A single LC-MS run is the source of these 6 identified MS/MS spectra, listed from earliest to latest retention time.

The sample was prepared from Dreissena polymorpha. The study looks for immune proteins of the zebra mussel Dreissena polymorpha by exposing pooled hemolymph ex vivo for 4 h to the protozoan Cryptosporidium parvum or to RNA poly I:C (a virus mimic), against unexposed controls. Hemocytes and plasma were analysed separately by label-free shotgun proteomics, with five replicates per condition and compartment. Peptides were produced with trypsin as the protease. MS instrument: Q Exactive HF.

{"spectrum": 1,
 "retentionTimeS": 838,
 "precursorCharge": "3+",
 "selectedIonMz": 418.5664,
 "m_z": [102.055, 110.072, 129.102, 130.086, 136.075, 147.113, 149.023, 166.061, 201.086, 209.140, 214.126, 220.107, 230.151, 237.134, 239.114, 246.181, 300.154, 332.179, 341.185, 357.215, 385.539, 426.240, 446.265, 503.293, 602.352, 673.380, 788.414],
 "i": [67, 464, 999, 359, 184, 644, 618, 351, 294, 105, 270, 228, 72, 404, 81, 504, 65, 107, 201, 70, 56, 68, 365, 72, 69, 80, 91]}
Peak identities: 147.113 (y1 +K); 246.181 (y2 +V); 446.265 (y4 +AE); 602.352 (y6 +GV); 788.414 (y8 +DA); 237.134 (b2 +VH); 129.102 (y1-H2O); 130.086 (y1-NH3); 357.215 (y3-H2O); 209.140 (a2); 201.086 (int(AE)); 230.151 (int(TK)); 239.114 (int(HT)); 300.154 (int(VAE)); 102.055 (imm E); 110.072 (imm H)
Peptide candidates: {"VHTKDAGVAEVK": 0.99}
PTMs: none; Precursor mass error: -0.1 ppm; From protein: Uncharacterized protein (DPMN_118122, A0A9D4JN80)

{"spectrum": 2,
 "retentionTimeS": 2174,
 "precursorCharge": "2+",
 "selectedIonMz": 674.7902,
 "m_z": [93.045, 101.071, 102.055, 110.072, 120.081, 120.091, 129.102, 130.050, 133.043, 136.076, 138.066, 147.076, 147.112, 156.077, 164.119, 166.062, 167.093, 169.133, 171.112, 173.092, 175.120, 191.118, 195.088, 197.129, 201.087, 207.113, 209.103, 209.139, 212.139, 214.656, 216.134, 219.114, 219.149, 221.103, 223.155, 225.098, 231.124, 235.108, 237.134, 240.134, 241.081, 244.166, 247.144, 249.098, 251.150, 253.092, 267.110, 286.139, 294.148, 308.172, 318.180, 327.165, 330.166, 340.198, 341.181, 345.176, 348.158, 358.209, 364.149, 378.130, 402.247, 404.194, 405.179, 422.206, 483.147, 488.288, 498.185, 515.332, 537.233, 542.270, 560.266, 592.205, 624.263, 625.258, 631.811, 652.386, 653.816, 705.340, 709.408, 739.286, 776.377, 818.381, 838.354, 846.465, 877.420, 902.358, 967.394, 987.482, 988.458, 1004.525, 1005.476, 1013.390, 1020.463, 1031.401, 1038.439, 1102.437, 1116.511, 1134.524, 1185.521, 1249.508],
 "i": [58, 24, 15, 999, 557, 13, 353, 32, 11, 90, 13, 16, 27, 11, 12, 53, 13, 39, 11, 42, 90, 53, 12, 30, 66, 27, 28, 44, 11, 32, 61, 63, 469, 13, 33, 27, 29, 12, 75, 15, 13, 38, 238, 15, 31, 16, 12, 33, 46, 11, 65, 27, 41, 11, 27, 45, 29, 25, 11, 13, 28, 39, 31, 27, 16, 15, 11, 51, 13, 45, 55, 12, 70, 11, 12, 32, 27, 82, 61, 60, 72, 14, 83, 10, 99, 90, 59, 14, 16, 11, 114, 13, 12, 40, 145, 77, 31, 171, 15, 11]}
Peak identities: 147.112 (y1 +K); 294.148 (y2 +M(ox)); 422.206 (y3 +Q); 537.233 (y4 +D); 624.263 (y5 +S); 739.286 (y6 +D); 902.358 (y7 +Y); 1031.401 (y8 +E); 1102.437 (y9 +A); 1249.508 (y10 +F); 625.258 (y10++); 247.144 (b2 +VF); 318.180 (b3 +A); 129.102 (y1-H2O); 358.209 (y3-CH4SO); 404.194 (y3-H2O); 405.179 (y3-NH3); 560.266 (y5-CH4SO); 838.354 (y7-CH4SO); 967.394 (y8-CH4SO); 1013.390 (y8-H2O); 1038.439 (y9-CH4SO); 219.149 (a2); 348.158 (int(FAE)); 364.149 (int(AEY)); 101.071 (imm Q); 102.055 (imm E); 120.081 (imm F); 136.076 (imm Y)
Peptide candidates: {"VFAEYDSDQM(ox)K": 0.99}
PTMs: oxidation on M10; Precursor mass error: +0.4 ppm; From protein: Uncharacterized protein (DPMN_145644, A0A9D4J1D9)

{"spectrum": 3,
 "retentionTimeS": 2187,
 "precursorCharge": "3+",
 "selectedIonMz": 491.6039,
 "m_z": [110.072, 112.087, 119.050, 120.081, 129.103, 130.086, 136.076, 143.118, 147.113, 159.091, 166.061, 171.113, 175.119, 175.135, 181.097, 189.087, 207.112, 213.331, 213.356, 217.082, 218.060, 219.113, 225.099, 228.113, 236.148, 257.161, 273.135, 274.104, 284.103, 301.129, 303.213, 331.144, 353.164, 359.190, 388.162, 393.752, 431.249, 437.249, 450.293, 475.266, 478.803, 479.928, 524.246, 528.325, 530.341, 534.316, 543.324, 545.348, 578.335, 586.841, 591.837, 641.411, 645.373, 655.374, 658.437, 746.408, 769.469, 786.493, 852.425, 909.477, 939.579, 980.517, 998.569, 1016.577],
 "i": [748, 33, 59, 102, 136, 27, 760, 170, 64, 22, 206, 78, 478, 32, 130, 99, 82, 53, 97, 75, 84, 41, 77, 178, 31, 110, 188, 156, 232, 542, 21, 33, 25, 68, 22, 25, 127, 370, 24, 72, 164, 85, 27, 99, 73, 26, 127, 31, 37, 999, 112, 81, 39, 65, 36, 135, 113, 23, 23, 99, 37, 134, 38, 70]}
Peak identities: 175.119 (y1 +R); 545.348 (y4 +TIR); 658.437 (y5 +L); 786.493 (y6 +Q); 393.752 (y6++); 450.293 (y7++ +I); 478.803 (y8++ +G); 543.324 (y9++ +E); 586.841 (y10++ +S); 655.374 (y11++ +H); 437.249 (y11+++); 301.129 (b2 +YH); 388.162 (b3 +S); 528.325 (y4-NH3); 641.411 (y5-NH3); 769.469 (y6-NH3); 939.579 (y8-NH3); 534.316 (y9-H2O++); 578.335 (y10-NH3++); 273.135 (a2); 143.118 (int(GI-CO)); 171.113 (int(GI)); 189.087 (int(SE-CO)); 217.082 (int(SE)); 225.099 (int(HS)); 274.104 (int(SEG)); 110.072 (imm H); 112.087 (imm R-NH3); 136.076 (imm Y)
Peptide candidates: {"YHSEGIQLTIRR": 0.99}
PTMs: none; Precursor mass error: +0.2 ppm; From protein: Peroxidasin (DPMN_039541, A0A9D4CW58)

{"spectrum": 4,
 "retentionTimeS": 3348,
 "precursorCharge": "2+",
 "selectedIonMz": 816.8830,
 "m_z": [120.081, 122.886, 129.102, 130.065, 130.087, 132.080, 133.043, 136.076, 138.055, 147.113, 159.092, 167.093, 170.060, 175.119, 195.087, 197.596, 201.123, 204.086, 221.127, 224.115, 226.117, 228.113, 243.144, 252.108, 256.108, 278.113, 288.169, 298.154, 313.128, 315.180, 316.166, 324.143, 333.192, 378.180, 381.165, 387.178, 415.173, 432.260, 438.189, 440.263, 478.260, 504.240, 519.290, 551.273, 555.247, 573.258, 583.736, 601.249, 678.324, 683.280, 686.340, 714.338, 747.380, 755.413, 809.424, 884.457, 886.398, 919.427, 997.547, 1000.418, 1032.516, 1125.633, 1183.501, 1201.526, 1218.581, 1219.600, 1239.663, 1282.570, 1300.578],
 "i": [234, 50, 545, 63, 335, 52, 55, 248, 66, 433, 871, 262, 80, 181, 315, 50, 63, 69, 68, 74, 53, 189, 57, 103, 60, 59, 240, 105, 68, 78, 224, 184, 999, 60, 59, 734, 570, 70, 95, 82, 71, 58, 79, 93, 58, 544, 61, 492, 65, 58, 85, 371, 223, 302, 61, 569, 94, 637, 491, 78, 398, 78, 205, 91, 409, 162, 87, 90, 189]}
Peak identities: 147.113 (y1 +K); 333.192 (y2 +W); 432.260 (y3 +V); 519.290 (y4 +S); 747.380 (y6 +NN); 919.427 (y8 +GD); 1032.516 (y9 +L); 1218.581 (y10 +W); 678.324 (y11++ +H); 278.113 (b3 +YGG); 415.173 (b4 +H); 601.249 (b5 +W); 714.338 (b6 +L); 886.398 (b8 +GD); 1000.418 (b9 +N); 1201.526 (b11 +NS); 1300.578 (b12 +V); 129.102 (y1-H2O); 130.087 (y1-NH3); 315.180 (y2-H2O); 316.166 (y2-NH3); 1183.501 (b11-H2O); 1282.570 (b12-H2O); 387.178 (a4); 573.258 (a5); 686.340 (a6); 167.093 (int(GH-CO)); 195.087 (int(GH)); 252.108 (int(GGH)); 324.143 (int(HW)); 381.165 (int(GHW)); 438.189 (int(GGHW)); 136.076 (imm Y); 159.092 (imm W)
Peptide candidates: {"YGGHWLGDNNSVWK": 0.99}
PTMs: none; Precursor mass error: +2.1 ppm; From protein: Maltase (DPMN_083432, A0A9D3Y8W0)

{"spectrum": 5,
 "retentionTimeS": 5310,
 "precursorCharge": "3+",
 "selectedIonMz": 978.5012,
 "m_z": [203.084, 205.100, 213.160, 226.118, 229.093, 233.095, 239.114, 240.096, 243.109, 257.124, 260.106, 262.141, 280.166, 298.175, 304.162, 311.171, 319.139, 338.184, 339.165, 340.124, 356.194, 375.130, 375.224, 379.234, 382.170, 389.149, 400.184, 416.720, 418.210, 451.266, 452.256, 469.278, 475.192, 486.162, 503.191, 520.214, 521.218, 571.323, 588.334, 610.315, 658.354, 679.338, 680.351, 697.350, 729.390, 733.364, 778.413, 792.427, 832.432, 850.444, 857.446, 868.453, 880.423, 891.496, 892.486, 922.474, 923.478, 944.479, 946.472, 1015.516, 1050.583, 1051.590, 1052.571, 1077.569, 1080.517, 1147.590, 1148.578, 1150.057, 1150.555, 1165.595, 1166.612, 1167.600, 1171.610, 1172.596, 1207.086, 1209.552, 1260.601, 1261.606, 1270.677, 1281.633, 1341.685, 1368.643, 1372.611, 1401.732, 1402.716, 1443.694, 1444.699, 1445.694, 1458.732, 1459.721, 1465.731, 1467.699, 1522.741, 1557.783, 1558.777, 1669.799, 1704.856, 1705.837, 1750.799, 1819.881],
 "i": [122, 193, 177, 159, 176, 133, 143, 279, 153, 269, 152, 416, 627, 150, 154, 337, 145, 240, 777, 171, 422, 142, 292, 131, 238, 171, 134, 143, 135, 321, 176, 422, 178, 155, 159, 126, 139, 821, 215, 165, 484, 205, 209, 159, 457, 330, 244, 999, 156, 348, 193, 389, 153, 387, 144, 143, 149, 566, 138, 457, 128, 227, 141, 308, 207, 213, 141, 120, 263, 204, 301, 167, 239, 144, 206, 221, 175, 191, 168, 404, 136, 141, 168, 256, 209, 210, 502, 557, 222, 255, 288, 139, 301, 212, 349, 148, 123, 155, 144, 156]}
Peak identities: 262.141 (y2 +DK); 375.224 (y3 +I); 588.334 (y5 +NV); 792.427 (y7 +GF); 891.496 (y8 +V); 1077.569 (y9 +W); 1281.633 (y11 +GM(ox)); 1465.731 (y13 +PS); 733.364 (y13++); 1522.741 (y14 +G); 1669.799 (y15 +F); 257.124 (b2 +QQ); 356.194 (b3 +V); 469.278 (b4 +L); 868.453 (b9); 1458.732 (y14-CH4SO); 239.114 (b2-H2O); 240.096 (b2-NH3); 338.184 (b3-H2O); 339.165 (b3-NH3); 451.266 (b4-H2O); 452.256 (b4-NH3); 850.444 (b9-H2O); 226.118 (int(PGA)); 280.166 (int(SPL-H2O)); 298.175 (int(SPL)); 319.139 (int(GFN)); 389.149 (int(PSGM(ox))); 400.184 (int(PGASS)); 418.210 (int(VGFN))
Peptide candidates: {"QQVLPGASSPLSVFGPSGM(ox)WVGFNVIDK": 0.99}
PTMs: oxidation on M19; Precursor mass error: +0.8 ppm; From protein: NTR domain-containing protein (DPMN_172131, A0A9D4E2J1)
Probably co-isolated: GANNYIGYMQNFIYDDKEIFNLMR (3+, m/z 977.13): 243.109 (b3); 520.214 (b5); 1050.583 (y8); 1443.694 (y11)

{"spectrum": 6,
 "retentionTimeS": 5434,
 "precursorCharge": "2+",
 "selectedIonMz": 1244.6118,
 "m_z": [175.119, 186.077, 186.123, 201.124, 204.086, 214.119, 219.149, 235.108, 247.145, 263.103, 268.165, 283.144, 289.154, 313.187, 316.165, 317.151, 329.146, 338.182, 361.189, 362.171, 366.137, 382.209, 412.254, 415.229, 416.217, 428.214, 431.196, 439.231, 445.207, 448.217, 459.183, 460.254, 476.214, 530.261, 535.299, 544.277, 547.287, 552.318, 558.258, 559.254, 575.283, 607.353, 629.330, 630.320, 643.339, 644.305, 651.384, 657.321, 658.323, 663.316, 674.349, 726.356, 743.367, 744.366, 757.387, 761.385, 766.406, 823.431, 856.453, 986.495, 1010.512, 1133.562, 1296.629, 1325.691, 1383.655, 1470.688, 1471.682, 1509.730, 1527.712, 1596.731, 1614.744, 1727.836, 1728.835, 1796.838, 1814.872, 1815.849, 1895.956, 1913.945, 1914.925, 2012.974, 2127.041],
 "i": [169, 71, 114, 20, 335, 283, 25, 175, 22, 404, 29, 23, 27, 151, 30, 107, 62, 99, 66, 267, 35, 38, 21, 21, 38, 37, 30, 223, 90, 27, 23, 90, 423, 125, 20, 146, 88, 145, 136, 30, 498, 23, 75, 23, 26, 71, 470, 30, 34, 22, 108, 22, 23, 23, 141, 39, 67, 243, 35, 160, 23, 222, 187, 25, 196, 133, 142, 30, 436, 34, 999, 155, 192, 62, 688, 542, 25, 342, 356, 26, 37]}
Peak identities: 175.119 (y1 +R); 338.182 (y2 +Y); 439.231 (y3 +T); 552.318 (y4 +I); 651.384 (y5 +V); 766.406 (y6 +D); 823.431 (y7 +G); 986.495 (y8 +Y); 1133.562 (y9 +F); 1296.629 (y10 +Y); 1383.655 (y11 +S); 1470.688 (y12 +S); 1527.712 (y13 +G); 1614.744 (y14 +S); 1727.836 (y15 +I); 1814.872 (y16 +S); 1913.945 (y17 +V); 2127.041 (y19 +NV); 263.103 (b2 +DF); 362.171 (b3 +V); 476.214 (b4 +N); 575.283 (b5 +V); 674.349 (b6 +V); 761.385 (b7 +S); 1596.731 (y14-H2O); 1796.838 (y16-H2O); 459.183 (b4-NH3); 558.258 (b5-NH3); 657.321 (b6-NH3); 743.367 (b7-H2O); 856.453 (b8-H2O); 235.108 (a2); 448.217 (a4); 547.287 (a5); 186.123 (int(VN-CO)); 201.124 (int(SI)); 214.119 (int(VN)); 219.149 (int(FV-CO)); 247.145 (int(FV)); 313.187 (int(VNV)); 361.189 (int(FVN)); 412.254 (int(VNVV)); 460.254 (int(FVNV)); 1471.682 (y12 13C); 1728.835 (y15 13C)
Peptide candidates: {"DFVNVVSISGSSYFYGDVITYR": 0.99}
PTMs: none; Precursor mass error: +5.3 ppm; From protein: Sushi, von Willebrand factor type A, EGF and pentraxin domain-containing protein 1 (DPMN_082738, A0A9D3Y9T2)